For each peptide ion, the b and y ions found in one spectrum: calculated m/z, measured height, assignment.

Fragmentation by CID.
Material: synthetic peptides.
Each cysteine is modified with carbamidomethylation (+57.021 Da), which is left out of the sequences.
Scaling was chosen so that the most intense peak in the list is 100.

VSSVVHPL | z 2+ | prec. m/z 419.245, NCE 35
132.102 2 y1
187.108 38 b2
229.155 8 y2
326.195 5 y6^2
353.698 8 b7^2
366.214 9 y3
369.711 3 y7^2
373.208 9 b4
465.282 44 y4
472.277 5 b5
564.350 11 y5
609.336 6 b6
651.382 100 y6
706.388 3 b7
738.414 19 y7

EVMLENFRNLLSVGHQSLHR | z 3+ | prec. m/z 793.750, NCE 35
312.178 10 y2
360.159 6 b3
389.209 24 y6^2
417.720 20 y7^2
425.262 10 y3
467.254 12 y8^2
473.243 2 b4
510.770 29 y9^2
512.294 59 y4
567.274 27 b9^2
602.285 29 b5
623.816 41 b10^2
640.353 59 y5
680.876 27 y12^2
716.328 16 b6
723.874 18 b12^2
758.926 43 y13^2
773.408 53 b13^2
777.411 67 y6
801.919 6 b14^2
832.461 31 y14^2
834.433 100 y7
863.397 8 b7
870.448 31 b15^2
889.482 71 y15^2
933.501 29 y8
934.478 55 b16^2
954.003 84 y16^2
977.994 10 b17^2
1010.545 82 y17^2
1019.498 20 b8
1020.533 71 y9
1034.536 37 b18^2
1076.066 84 y18^2
1103.065 71 b19^2
1125.600 10 y19^2
1133.541 25 b9
1246.625 20 b10
1359.709 16 b11
1360.744 14 y12
1446.741 6 b12
1545.809 8 b13
1602.831 10 b14

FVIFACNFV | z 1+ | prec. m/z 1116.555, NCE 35
379.198 2 y3
507.297 2 b4
539.228 8 y4
578.334 9 b5
610.265 7 y5
738.364 9 b6
757.334 21 y6
852.407 17 b7
870.418 19 y7
999.476 100 b8

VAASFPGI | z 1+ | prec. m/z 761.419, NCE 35
242.150 2 b3
286.176 34 y3
433.245 19 y4
476.250 100 b5
520.277 6 y5
573.303 7 b6
591.314 8 y6
630.325 7 b7
662.351 3 y7

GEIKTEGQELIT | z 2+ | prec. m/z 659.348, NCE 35
233.150 3 y2
300.155 2 b3
428.250 4 b4
475.276 2 y4
486.735 4 b9^2
529.298 9 b5
543.277 36 b10^2
566.316 4 y10^2
599.819 100 b11^2
843.421 7 b8
890.447 2 y8
972.463 8 b9
1018.542 2 y9
1085.547 30 b10

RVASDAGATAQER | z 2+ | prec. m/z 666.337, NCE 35
256.177 2 b2
327.214 2 b3
414.246 2 b4
415.212 3 b9^2
432.220 3 y3
503.257 2 y4
529.273 84 b5
579.281 3 b12^2
588.286 4 y12^2
600.310 5 b6
604.305 2 y5
657.331 32 b7
675.342 2 y6
728.369 6 b8
732.363 7 y7
803.401 100 y8
829.416 6 b9
900.453 11 b10
918.428 4 y9
1005.460 3 y10
1028.512 8 b11
1076.497 7 y11
1157.555 16 b12
1175.565 13 y12

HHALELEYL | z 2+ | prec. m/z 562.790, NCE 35
275.125 2 b2
295.165 26 y2
351.190 3 b6^2
415.711 20 b7^2
424.208 3 y3
459.246 4 b4
497.243 100 b8^2
537.292 4 y4
588.289 9 b5
666.334 2 y5
701.373 12 b6
830.416 60 b7
993.479 8 b8